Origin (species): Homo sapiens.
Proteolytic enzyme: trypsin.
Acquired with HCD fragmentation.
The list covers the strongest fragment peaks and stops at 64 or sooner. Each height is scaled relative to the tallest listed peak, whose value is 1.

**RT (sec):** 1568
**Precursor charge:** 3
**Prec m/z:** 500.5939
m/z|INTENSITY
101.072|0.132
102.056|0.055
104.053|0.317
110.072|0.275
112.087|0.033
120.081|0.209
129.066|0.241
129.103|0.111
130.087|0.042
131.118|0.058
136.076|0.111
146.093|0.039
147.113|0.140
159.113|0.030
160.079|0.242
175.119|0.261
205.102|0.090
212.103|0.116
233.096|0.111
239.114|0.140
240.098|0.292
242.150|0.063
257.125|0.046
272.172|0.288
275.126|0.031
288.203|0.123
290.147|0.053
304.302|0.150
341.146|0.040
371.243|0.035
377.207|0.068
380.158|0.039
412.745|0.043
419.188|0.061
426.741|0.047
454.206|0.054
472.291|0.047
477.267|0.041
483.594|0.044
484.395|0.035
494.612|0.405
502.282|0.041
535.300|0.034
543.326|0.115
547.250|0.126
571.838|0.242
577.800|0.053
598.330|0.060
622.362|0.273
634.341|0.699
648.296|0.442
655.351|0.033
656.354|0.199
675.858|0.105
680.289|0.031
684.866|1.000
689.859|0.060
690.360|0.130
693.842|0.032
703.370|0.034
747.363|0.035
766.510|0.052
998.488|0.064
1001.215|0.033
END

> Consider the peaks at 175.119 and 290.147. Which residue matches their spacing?
Gap 115.028: aspartate (D), residue mass 115.027.

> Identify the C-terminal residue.
R, that is, arginine.

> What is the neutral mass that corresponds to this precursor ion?
1498.760 Da. Working: subtract the proton mass 1.00728 from the m/z, then multiply by 3.

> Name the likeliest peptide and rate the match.
1. MTLRPGPVTQEDR	99%

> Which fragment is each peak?
m/z 684.866: y(12)++
m/z 634.341: y(11)++
m/z 648.296: y(5)+
m/z 104.053: Imm-M
m/z 175.119: y(1)+
m/z 656.354: b(6)+
m/z 101.072: Imm-Q
m/z 547.250: y(4)+
m/z 233.096: b(2)+
m/z 675.858: y(12)-H2O++
m/z 205.102: a(2)+
m/z 377.207: b(7)++
m/z 998.488: y(9)+
m/z 419.188: y(3)+
m/z 102.056: Imm-E
m/z 290.147: y(2)+
m/z 577.800: y(10)++
m/z 426.741: b(8)++
m/z 477.267: b(9)++
m/z 502.282: b(4)+
m/z 371.243: internal TLR
m/z 747.363: y(6)+
m/z 112.087: Imm-R-NH3

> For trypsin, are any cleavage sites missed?
Zero.

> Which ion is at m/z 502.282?
The ion observed at m/z 502.282 is b(4)+. It represents the first 4 residues (MTLR), charge 1+.

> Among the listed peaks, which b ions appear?
b2, b4, b6, b7, b8 and b9.

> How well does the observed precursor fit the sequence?
The m/z should be 500.5927 in theory, so the error is +2.4 ppm.